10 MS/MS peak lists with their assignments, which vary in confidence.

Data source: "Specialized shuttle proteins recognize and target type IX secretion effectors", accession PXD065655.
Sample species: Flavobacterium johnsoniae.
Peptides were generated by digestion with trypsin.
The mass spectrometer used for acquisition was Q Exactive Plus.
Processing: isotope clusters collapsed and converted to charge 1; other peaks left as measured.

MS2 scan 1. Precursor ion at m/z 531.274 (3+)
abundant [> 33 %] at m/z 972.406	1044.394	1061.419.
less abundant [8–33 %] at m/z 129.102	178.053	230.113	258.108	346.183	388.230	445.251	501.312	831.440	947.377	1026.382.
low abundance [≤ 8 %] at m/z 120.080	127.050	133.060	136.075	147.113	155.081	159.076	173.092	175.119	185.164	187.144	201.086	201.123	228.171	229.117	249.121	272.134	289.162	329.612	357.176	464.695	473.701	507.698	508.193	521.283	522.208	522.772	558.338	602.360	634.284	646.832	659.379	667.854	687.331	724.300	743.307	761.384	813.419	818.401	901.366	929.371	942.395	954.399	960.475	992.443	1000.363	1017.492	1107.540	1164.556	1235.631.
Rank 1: (cam)-EAVNYALQNKADAK (confidence 0.25); else E(cam)AVNYALQNKADAK (confidence 0.05); else anything else (confidence 0.70)
Observed mass: 1590.800 Da
Labelled peaks under the best match:
y1-H2O: 129.102
a2: 230.113
b2: 258.108
imm. Y: 136.075
y11: 1235.631
a1: 159.076
y2-NH3: 201.123
b7: 818.401
b3: 357.176
y12 2+: 667.854
y1: 147.113
b5: 634.284

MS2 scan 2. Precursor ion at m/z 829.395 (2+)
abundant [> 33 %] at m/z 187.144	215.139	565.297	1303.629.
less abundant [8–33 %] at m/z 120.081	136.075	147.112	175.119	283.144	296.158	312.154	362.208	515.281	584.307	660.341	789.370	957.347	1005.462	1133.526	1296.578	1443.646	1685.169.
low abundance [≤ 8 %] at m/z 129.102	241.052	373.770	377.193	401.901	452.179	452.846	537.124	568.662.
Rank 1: TIFYQS(fo)TENGSINR (confidence 0.60); else TIFYQST(fo)ENGSINR (confidence 0.25)
Observed mass: 1656.775 Da
Labelled peaks under the best match:
a2: 187.144
b2: 215.139
y11: 1296.578
y9: 1005.462
y10: 1133.526
imm. F: 120.081
y12: 1443.646
b3: 362.208
imm. Y: 136.075
y1: 175.119
y6: 660.341

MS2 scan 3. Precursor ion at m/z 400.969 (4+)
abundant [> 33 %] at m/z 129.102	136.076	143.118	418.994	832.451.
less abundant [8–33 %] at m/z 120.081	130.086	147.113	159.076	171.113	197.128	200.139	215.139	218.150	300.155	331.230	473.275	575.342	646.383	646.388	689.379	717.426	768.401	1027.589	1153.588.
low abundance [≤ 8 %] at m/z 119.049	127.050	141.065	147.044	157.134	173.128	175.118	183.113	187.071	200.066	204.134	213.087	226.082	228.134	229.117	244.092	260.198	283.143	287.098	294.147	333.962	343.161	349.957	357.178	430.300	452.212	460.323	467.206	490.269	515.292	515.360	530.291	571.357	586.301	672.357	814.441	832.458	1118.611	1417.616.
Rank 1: GIELENIDAADK(cam)KK (confidence 0.35); else GIELENIDAADKK(cam)K (confidence 0.35); else GIELENIDAAD(cam)KKK (confidence 0.05); else anything else (confidence 0.25)
Observed mass: 1599.847 Da
Labelled peaks under the best match:
a2: 143.118
y7: 832.451
y1-H2O: 129.102
y6: 717.426
y1: 147.113
y1-NH3: 130.086
b2: 171.113
y5: 646.388
b3: 300.155
y8 2+: 473.275
y3: 460.323
y7-H2O: 814.441
y10-NH3 2+: 586.301
internal NID: 343.161
internal LEN: 357.178
y9 2+: 530.291

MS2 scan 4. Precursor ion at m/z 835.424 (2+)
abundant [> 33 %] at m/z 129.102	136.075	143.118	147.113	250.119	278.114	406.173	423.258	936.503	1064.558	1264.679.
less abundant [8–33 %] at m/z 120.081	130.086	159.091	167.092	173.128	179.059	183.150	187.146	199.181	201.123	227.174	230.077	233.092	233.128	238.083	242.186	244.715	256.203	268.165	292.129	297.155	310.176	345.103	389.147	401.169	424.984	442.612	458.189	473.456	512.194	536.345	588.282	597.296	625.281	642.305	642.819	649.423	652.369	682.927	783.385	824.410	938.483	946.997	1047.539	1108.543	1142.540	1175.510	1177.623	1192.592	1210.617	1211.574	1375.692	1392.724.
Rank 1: NYQSLQD(cam)DLILYK (confidence 0.35); else NYQSLQDD(cam)LILYK (confidence 0.35); else anything else (confidence 0.30)
Observed mass: 1668.833 Da
Labelled peaks under the best match:
y10: 1264.679
a2: 250.119
imm. Y: 136.075
y8: 1064.558
b3: 406.173
y3: 423.258
y7: 936.503
y1-H2O: 129.102
b2: 278.114
y1: 147.113
internal LI-CO: 199.181
y8-NH3: 1047.539
y2: 310.176
y5: 649.423
y11: 1392.724
y11-NH3: 1375.692
internal SL: 201.123
y4: 536.345
internal YQ: 292.129
internal LI: 227.174
b3-NH3: 389.147
internal SL-CO: 173.128
b5-H2O: 588.282
internal D(cam)DL: 401.169
y1-NH3: 130.086

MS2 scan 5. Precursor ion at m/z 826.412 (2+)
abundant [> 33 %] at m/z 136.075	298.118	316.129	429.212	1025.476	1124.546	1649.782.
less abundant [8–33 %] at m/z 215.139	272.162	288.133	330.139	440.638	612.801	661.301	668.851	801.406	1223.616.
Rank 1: EWIVVDAEGH(cam)NLGR (confidence 0.15); else EWIVVD(cam)AEGHNLGR (confidence 0.10); else EWIVVDAE(cam)GHNLGR (confidence 0.10); else anything else (confidence 0.65)
Observed mass: 1650.809 Da
Labelled peaks under the best match:
y10: 1124.546
y9: 1025.476
b2: 316.129
b3: 429.212
b2-H2O: 298.118
y11: 1223.616
y12 2+: 668.851
a2: 288.133

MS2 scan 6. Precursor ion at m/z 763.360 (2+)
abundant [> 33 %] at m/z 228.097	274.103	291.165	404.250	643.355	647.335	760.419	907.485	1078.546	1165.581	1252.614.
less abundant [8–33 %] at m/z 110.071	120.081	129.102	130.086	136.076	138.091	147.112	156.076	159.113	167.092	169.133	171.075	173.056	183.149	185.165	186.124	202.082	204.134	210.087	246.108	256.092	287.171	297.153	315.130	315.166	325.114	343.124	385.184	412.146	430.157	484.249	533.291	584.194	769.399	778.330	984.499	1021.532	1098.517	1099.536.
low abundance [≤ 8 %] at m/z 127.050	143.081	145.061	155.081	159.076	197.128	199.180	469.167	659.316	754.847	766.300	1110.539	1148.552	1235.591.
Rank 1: (fo)-SGTSSGNFLNELSGK (confidence 0.45); else S(fo)GTSSGNFLNELSGK (confidence 0.30); else SGT(fo)SSGNFLNELSGK (confidence 0.10); else anything else (confidence 0.15)
Observed mass: 1524.705 Da
Labelled peaks under the best match:
y10: 1078.546
y11: 1165.581
y7: 760.419
y3: 291.165
y6: 647.335
y8: 907.485
y12: 1252.614
b3: 274.103
y4: 404.250
y2: 204.134
y1-H2O: 129.102
y9: 1021.532
y5: 533.291
b3-H2O: 256.092
y1: 147.112
b4-H2O: 343.124
b2: 173.056
imm. F: 120.081
a3: 246.108
y2-H2O: 186.124
b5-H2O: 430.157
y1-NH3: 130.086
a2: 145.061
y12-NH3: 1235.591
internal GT: 159.076
prec-NH3 2+: 754.847
b8: 766.300
y11-NH3: 1148.552

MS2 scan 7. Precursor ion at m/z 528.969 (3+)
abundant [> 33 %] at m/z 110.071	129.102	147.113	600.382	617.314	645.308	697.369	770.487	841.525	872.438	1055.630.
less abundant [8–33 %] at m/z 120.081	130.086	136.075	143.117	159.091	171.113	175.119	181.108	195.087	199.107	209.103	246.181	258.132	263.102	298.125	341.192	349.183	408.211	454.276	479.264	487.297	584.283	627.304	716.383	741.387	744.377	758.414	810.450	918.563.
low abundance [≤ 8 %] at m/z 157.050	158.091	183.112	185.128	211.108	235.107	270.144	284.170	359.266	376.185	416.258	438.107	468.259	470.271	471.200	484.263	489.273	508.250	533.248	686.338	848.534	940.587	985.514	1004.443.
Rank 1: ALHGT(fo)HVAGIIAQIR (confidence 0.50); else (fo)-ALHGTHVAGIIAQIR (confidence 0.35); else anything else (confidence 0.15)
Observed mass: 1583.885 Da
Labelled peaks under the best match:
b6: 645.308
imm. H: 110.071
y8: 841.525
y7: 770.487
y5: 600.382
b9: 872.438
a6: 617.314
y4: 487.297
internal VA: 171.113
internal VA-CO: 143.117
internal HG: 195.087
b6-H2O: 627.304
b7: 744.377
b8 2+: 408.211
y1: 175.119
a7: 716.383
y4-NH3: 470.271
b5: 508.250
b2: 185.128
b10: 985.514
b10-H2O 2+: 484.263
y3: 416.258
y1-NH3: 158.091
y9: 940.587

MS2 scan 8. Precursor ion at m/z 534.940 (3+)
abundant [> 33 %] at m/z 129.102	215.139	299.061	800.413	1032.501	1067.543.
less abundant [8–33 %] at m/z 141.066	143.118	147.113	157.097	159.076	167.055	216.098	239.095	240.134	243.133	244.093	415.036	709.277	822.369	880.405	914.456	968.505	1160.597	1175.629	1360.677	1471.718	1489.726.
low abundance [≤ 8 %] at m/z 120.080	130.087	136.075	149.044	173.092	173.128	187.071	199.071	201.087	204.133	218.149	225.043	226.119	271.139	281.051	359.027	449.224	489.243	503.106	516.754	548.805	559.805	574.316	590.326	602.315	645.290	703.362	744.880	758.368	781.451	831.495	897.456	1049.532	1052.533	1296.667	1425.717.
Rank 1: LEAEKPIID(cam)EM(ox)NK (confidence 0.40); else LEAEKPIIDE(cam)M(ox)NK (confidence 0.30); else anything else (confidence 0.30)
Observed mass: 1601.798 Da
Labelled peaks under the best match:
y1-H2O: 129.102
y8: 1032.501
a2: 215.139
y8-CH4SO: 968.505
y11: 1360.677
b2: 243.133
y9: 1160.597
y12: 1489.726
y5: 709.277
y6: 822.369
y1: 147.113
y12-H2O: 1471.718
y12-CH4SO: 1425.717
y1-NH3: 130.087
y6-CH4SO: 758.368
y8 2+: 516.754
b7: 781.451

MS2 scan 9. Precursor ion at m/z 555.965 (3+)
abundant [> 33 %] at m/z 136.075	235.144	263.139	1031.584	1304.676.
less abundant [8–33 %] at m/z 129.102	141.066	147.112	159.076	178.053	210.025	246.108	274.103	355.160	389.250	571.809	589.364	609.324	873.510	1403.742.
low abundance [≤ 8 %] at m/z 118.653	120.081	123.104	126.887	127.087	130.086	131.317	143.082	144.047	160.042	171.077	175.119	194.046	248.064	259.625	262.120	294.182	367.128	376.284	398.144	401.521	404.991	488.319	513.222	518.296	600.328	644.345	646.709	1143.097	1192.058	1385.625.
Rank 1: VYVSE(cam)GTGNITVNKK (confidence 0.75); else anything else (confidence 0.25)
Observed mass: 1664.873 Da
Labelled peaks:
imm. Y: 136.075
a2: 235.144
y12: 1304.676
y10: 1031.584
b2: 263.139
y1-H2O: 129.102
internal GT: 159.076
y13: 1403.742
y5: 589.364
internal SE(cam)-CO: 246.108
y3: 389.250
internal SE(cam): 274.103
y8: 873.510
y1: 147.112
internal GT-H2O: 141.066
y11 2+: 609.324
y11-H2O 2+: 600.328
y4: 488.319
y1-NH3: 130.086

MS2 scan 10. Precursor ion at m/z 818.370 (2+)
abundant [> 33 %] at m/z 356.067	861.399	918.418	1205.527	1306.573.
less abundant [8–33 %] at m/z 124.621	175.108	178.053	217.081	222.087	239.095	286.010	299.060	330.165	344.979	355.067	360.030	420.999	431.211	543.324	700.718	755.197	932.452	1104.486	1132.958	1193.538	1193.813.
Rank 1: TDITTDAPETTEE(cam)R (confidence 0.10); else TDITTDAPETTE(cam)ER (confidence 0.10); else TDITTDAPE(cam)TTEER (confidence 0.10); else TDITTD(cam)APETTEER (confidence 0.05); else anything else (confidence 0.65)
Observed mass: 1634.725 Da
Labelled peaks under the best match:
y11: 1306.573
y7: 918.418
y10: 1205.527
y9: 1104.486
b2: 217.081
b3: 330.165
b4: 431.211